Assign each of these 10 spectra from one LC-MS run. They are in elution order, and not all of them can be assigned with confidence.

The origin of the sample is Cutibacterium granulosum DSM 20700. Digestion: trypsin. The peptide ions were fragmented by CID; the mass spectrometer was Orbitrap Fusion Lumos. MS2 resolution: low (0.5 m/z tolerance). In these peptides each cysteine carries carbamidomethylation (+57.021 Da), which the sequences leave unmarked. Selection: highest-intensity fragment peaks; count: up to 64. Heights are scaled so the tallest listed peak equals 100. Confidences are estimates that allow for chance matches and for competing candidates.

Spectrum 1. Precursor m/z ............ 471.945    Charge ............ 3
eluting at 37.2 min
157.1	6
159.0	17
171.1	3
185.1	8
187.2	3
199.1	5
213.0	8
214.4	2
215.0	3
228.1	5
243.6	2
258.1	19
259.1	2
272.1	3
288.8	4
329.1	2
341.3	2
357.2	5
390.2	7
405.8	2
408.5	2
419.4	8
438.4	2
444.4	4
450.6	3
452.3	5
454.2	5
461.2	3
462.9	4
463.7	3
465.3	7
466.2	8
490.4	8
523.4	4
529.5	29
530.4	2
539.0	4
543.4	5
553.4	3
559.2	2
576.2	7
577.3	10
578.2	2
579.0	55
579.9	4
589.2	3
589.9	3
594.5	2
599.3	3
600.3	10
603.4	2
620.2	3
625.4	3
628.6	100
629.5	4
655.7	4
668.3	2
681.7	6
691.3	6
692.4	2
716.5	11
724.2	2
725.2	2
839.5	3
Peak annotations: y3 at 444.4; y4 at 543.4; y5 at 600.3; y11(2+) at 628.6; b2 at 272.1
Sequence: RDQLDALGVRIR as its M+2 isotope
Confidence in the match: 95%
Lower-ranked matches: none
Bond coverage: 5 of 11

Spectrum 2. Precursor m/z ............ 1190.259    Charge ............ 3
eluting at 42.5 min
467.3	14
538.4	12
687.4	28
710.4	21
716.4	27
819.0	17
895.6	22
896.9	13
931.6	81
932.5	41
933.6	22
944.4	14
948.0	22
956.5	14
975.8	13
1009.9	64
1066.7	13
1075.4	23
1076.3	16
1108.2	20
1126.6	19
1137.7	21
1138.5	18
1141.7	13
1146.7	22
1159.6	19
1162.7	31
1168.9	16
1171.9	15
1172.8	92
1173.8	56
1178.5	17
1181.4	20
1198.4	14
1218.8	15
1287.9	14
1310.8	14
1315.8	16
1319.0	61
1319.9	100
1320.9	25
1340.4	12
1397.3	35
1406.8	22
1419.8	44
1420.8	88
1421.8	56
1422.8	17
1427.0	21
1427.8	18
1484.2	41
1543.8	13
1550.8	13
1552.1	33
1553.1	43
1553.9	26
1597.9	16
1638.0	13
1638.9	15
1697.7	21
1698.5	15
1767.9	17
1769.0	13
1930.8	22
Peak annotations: y5 at 687.4; y7 at 895.6; y10 at 1137.7; y13 at 1419.8; y13(2+) at 710.4; y14 at 1550.8; y24(2+) at 1319.0; y26(2+) at 1427.0; y28(2+) at 1552.1; b8 at 931.6; b10(2+) at 538.4; b15 at 1638.0; b29(2+) at 1597.9; y17-H2O(2+) at 956.5; b8 iso1 at 932.5; y10 iso1 at 1138.5
Sequence: LTHIHLTDGSGSFRDEHLMPGQGGQHAWQVVR as its M+2 isotope
Confidence in the match: 90%
Lower-ranked matches: none
Bond coverage: 11 of 31

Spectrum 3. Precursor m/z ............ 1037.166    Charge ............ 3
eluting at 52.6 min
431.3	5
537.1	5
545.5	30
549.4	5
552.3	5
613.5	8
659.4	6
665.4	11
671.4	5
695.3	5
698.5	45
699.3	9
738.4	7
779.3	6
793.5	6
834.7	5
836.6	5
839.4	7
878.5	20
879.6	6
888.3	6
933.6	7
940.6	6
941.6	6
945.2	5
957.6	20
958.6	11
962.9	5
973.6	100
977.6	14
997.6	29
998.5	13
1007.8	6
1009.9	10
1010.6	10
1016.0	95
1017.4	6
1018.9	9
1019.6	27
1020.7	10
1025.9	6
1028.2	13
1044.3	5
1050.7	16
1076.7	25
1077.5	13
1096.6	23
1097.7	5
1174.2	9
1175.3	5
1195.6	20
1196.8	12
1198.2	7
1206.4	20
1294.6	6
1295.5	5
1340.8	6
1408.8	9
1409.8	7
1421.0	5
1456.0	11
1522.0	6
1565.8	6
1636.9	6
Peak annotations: y4 at 431.3; y8 at 933.6; y9(2+) at 545.5; y18(2+) at 1025.9; y19(2+) at 1076.7; y22(2+) at 1206.4; b6 at 698.5; b9 at 957.6; b9-NH3 at 940.6; b6 iso1 at 699.3; b9 iso1 at 958.6
Sequence: RITVIDSGDTTM(ox)MPGELADRPLYEAANR as its M+1 isotope
Confidence in the match: 25%
Lower-ranked matches: RITVIDSGDTTM(ox)MPGELADRPLYEAAN(deam)R, probability 5%; other, probability 70%

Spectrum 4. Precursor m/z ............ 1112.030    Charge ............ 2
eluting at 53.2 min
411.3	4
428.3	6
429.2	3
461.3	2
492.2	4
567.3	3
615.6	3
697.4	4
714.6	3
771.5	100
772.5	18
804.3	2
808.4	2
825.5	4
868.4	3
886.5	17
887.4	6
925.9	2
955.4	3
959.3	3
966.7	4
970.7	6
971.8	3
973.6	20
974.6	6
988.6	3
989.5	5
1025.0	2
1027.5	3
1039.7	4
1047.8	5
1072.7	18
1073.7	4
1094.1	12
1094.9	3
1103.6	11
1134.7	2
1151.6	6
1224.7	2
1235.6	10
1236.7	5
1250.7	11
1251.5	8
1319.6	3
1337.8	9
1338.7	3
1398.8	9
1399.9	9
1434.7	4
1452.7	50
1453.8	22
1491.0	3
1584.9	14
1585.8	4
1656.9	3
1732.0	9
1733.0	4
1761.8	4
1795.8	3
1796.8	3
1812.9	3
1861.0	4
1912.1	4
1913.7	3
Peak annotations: y3 at 411.3; y5 at 567.3; y6 at 714.6; y7 at 771.5; y8 at 886.5; y9 at 973.6; y10 at 1072.7; y11 at 1235.6; y12 at 1398.8; y14 at 1584.9; y15 at 1732.0; y16 at 1861.0; y17(2+) at 966.7; b7 at 825.5; b8 at 988.6; b9 at 1151.6; b10 at 1250.7; b11 at 1337.8; b12 at 1452.7; b14 at 1656.9; b16 at 1812.9; b7-NH3 at 808.4; b9-NH3 at 1134.7; b12-H2O at 1434.7; b16-NH3 at 1795.8; y7 iso1 at 772.5; y8 iso1 at 887.4; y9 iso1 at 974.6; y10 iso1 at 1073.7; y11 iso1 at 1236.7; b10 iso1 at 1251.5; b11 iso1 at 1338.7; y12 iso1 at 1399.9; b12 iso1 at 1453.8; y14 iso1 at 1585.8; y15 iso1 at 1733.0; b16-NH3 iso1 at 1796.8
Sequence: KYAEFGEYYVSN(deam)GFGVVHR
Confidence in the match: 99%
Lower-ranked matches: none
Bond coverage: 13 of 18

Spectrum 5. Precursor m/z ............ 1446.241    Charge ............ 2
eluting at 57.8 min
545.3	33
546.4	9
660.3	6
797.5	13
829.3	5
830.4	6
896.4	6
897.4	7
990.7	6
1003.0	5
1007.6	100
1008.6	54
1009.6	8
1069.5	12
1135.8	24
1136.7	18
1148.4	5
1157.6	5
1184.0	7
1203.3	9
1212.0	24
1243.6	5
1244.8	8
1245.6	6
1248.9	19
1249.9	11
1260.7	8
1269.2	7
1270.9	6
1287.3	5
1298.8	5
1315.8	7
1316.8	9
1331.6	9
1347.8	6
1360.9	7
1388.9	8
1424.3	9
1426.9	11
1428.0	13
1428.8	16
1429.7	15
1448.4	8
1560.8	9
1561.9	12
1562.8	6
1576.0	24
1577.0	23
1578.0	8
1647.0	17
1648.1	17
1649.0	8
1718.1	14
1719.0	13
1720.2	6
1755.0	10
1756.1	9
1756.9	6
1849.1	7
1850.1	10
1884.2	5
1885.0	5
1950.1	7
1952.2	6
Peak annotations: y5 at 545.3; y6 at 660.3; y7 at 797.5; y9 at 1007.6; y10 at 1135.8; y11 at 1248.9; y12 at 1347.8; y14 at 1576.0; y15 at 1647.0; y16 at 1718.1; y17 at 1849.1; y18 at 1950.1; y23(2+) at 1269.2; b13 at 1316.8; b18 at 1885.0; y9-NH3 at 990.7; y13-H2O at 1426.9; y22-H2O(2+) at 1203.3; b11-NH3 at 1157.6; b13-H2O at 1298.8; y5 iso1 at 546.4; y9 iso1 at 1008.6; y10 iso1 at 1136.7; y11 iso1 at 1249.9; y14 iso1 at 1577.0; y15 iso1 at 1648.1; y16 iso1 at 1719.0; y17 iso1 at 1850.1
Sequence: GIIANPN(deam)CTTMAAMPVLKPLHDEAGLR
Confidence in the match: 65%
Lower-ranked matches: GIIAN(deam)PNCTTMAAMPVLKPLHDEAGLR, probability 20%; other, probability 15%

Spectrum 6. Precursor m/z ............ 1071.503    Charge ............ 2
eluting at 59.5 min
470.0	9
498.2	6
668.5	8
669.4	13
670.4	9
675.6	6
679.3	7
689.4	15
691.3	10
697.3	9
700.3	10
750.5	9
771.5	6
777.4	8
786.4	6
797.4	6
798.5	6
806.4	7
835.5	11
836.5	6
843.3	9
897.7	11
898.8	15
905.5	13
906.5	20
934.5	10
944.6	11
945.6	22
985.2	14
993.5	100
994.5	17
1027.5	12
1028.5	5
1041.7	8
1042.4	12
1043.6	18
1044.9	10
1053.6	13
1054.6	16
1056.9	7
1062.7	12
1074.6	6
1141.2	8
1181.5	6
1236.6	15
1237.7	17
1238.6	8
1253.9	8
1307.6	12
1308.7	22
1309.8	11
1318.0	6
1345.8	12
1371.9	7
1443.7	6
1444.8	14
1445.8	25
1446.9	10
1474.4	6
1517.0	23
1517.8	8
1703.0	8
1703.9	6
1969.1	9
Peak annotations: y5 at 669.4; y6 at 798.5; y7 at 945.6; y8 at 1074.6; y9 at 1237.7; y10 at 1308.7; y11 at 1445.8; y12 at 1517.0; y13 at 1703.0; y15(2+) at 993.5; b6 at 697.3; b8 at 905.5; b6-H2O at 679.3; a7 at 806.4; precursor-H2O(2+) at 1062.7; y9 iso1 at 1238.6; y10 iso1 at 1309.8; y11 iso1 at 1446.9; y12 iso1 at 1517.8; y13 iso1 at 1703.9
Sequence: GVPWWAHAYEFEN(deam)ELHR
Confidence in the match: 55%
Lower-ranked matches: other, probability 45%

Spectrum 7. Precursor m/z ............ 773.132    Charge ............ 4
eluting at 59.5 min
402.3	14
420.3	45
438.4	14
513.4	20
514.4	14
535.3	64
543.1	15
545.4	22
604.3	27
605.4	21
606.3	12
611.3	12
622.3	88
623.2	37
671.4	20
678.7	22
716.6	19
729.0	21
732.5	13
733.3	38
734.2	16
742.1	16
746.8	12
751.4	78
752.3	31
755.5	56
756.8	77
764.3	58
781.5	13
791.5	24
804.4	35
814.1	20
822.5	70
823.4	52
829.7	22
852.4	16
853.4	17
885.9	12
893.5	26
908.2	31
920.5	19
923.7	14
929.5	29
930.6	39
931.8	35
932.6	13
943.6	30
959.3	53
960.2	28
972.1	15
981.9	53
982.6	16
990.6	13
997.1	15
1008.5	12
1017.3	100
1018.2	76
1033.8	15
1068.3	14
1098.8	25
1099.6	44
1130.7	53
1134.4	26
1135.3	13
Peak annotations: y4 at 420.3; y5 at 535.3; y6 at 622.3; y7 at 751.4; y8 at 822.5; y9 at 893.5; b18(2+) at 908.2; b19(2+) at 981.9; b20(2+) at 1017.3; b21(2+) at 1098.8; b22(2+) at 1134.4; y6-H2O at 604.3; y6 iso1 at 623.2; y7 iso1 at 752.3
Sequence: DVAITTSTHAPQAHLLSAFAYAAESDGTSR as its M+1 isotope
Confidence in the match: 95%
Lower-ranked matches: none
Bond coverage: 9 of 29

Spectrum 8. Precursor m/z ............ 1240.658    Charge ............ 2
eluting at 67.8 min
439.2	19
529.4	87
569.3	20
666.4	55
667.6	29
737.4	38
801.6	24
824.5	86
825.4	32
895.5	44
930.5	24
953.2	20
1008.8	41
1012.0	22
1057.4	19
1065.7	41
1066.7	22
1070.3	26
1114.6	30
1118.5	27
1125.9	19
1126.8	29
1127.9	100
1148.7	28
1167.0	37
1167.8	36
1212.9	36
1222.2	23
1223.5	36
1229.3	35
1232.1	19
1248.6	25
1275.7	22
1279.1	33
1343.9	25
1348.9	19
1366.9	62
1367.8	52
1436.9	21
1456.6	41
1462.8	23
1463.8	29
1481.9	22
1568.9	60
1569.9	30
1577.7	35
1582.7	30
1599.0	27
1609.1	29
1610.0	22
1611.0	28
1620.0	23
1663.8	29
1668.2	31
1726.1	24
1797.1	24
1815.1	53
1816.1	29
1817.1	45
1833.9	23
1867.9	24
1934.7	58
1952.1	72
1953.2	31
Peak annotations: y5 at 529.4; y6 at 666.4; y7 at 737.4; y8 at 824.5; y9 at 895.5; y10 at 1008.8; y11 at 1065.7; y12 at 1167.0; y14 at 1366.9; y15 at 1481.9; y16 at 1568.9; y17 at 1668.2; y19 at 1867.9; y22(2+) at 1070.3; y23(2+) at 1127.9; b11 at 1114.6; b19 at 1815.1; b20 at 1952.1; y12-H2O at 1148.7; y14-H2O at 1348.9; y15-H2O at 1463.8; b18-H2O at 1726.1; b19-H2O at 1797.1; precursor-H2O(2+) at 1232.1; y6 iso1 at 667.6; y8 iso1 at 825.4; y11 iso1 at 1066.7; y14 iso1 at 1367.8; y16 iso1 at 1569.9; b19 iso1 at 1816.1; b20 iso1 at 1953.2
Sequence: LIN(deam)AAESIVSDSLTGLASAHPGSIR
Confidence in the match: 90%
Lower-ranked matches: none
Bond coverage: 15 of 24

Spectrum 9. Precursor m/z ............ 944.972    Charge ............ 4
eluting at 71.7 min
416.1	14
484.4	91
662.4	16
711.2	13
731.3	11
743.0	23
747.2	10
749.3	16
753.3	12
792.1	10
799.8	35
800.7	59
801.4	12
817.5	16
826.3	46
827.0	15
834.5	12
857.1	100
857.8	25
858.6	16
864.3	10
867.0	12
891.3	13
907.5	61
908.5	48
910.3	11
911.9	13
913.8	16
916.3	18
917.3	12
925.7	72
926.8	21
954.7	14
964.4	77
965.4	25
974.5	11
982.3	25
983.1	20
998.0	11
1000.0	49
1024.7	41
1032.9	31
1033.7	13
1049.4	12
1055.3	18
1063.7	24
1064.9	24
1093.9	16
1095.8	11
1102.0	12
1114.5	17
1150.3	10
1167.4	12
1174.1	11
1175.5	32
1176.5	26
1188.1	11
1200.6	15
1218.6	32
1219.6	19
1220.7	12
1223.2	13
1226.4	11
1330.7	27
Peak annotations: y9 at 974.5; y15(2+) at 800.7; y18(2+) at 964.4; y19(2+) at 1000.0; b7 at 834.5; b11 at 1218.6; b14(2+) at 826.3; b16(2+) at 925.7; b18(2+) at 1032.9; b11-H2O at 1200.6; y21(3+) or y14(2+) at 743.0; b11 iso1 at 1219.6
Sequence: RAFQTDDLDGVWFVQALTNDPQVN(deam)ATVAAEAEKR
Confidence in the match: 25%
Lower-ranked matches: RAFQTDDLDGVWFVQALTNDPQ(deam)VNATVAAEAEKR, probability 20%; RAFQTDDLDGVWFVQALTNDPQVNATVAAEAEKR as its M+1 isotope, probability 15%; RAFQTDDLDGVWFVQALTN(deam)DPQVNATVAAEAEKR, probability 10%; other, probability 30%

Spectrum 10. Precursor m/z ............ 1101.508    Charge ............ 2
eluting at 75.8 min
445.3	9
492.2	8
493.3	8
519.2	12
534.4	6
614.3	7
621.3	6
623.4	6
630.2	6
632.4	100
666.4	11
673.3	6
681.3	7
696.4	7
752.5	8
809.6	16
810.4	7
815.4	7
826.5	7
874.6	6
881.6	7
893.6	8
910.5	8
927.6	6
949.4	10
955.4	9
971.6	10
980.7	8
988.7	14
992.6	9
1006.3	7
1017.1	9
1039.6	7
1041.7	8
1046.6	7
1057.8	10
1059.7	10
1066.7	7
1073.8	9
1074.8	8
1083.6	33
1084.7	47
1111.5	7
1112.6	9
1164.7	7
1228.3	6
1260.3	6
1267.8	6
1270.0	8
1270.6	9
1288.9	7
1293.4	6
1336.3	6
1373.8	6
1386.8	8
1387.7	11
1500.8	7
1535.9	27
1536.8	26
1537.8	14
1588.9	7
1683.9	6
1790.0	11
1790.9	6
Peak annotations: y5 at 632.4; y8 at 992.6; y13 at 1535.9; b5 at 666.4; b8 at 949.4; y5-H2O at 614.3; y7-NH3 at 815.4; y4 or b4 at 519.2; y13 iso1 at 1536.8
Sequence: FEQNFPADFICEAIDQTR as its M+1 isotope
Confidence in the match: 30%
Lower-ranked matches: other, probability 70%